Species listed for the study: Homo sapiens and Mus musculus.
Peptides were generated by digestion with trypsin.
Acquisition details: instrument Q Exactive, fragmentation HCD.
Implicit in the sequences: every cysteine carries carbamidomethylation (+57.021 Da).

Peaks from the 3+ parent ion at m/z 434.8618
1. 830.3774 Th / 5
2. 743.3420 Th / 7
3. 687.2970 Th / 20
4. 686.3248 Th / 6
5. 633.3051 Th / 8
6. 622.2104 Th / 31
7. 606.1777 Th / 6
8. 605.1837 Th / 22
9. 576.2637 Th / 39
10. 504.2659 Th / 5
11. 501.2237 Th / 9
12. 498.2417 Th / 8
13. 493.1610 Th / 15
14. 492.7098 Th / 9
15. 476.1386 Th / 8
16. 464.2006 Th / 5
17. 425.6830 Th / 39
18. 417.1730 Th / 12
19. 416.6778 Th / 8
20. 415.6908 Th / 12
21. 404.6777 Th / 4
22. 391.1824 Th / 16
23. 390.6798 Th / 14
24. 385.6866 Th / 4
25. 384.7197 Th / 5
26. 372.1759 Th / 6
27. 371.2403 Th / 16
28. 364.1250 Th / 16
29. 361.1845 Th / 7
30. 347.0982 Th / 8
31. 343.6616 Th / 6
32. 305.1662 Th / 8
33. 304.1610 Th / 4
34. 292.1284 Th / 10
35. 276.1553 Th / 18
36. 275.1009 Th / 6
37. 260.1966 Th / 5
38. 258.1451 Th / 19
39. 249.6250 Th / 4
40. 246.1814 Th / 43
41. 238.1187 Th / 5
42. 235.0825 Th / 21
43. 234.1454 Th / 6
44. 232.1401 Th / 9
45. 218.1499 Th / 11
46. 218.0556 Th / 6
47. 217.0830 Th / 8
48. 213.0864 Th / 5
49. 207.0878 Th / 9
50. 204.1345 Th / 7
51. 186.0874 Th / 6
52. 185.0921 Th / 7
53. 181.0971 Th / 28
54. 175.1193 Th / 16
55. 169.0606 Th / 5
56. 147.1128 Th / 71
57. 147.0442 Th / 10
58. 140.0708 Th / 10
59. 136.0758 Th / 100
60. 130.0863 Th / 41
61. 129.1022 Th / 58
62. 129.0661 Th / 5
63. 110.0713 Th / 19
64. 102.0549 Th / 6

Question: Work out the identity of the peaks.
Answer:
175.1193: y1+ +R
232.1401: y2+ +G
361.1845: y3+ +E
181.0971: y3++
498.2417: y4+ +H
249.6250: y4++
686.3248: y6+ +ST
343.6616: y6++
743.3420: y7+ +G
372.1759: y7++
830.3774: y8+ +S
415.6908: y8++
501.2237: y10++ +GN
464.2006: y9-NH3++
492.7098: y10-NH3++
213.0864: b2-H2O+
102.0549: a1+
110.0713: H immonium

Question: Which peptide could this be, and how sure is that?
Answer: ETAGNSGSTHEGR
P(correct): 0.99

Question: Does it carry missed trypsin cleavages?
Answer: It has none.

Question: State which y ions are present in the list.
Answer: y1, y2, y3, y4, y6, y7, y8 and y10.